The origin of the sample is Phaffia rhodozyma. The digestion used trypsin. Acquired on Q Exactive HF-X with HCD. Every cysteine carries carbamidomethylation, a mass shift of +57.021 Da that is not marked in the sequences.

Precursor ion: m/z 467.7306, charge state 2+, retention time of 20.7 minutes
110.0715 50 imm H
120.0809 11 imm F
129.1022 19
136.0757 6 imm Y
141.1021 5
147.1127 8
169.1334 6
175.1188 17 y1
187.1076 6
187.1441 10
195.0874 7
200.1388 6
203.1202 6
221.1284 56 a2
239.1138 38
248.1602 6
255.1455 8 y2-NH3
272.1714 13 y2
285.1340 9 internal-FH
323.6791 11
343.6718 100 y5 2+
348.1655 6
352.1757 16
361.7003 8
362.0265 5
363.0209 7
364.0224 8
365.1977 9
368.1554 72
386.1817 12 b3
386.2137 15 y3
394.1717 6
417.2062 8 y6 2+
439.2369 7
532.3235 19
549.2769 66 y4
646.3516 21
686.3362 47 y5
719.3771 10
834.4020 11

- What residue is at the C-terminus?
  That is arginine (R).

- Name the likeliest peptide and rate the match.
  TFHYNPR
How sure: firm, 99%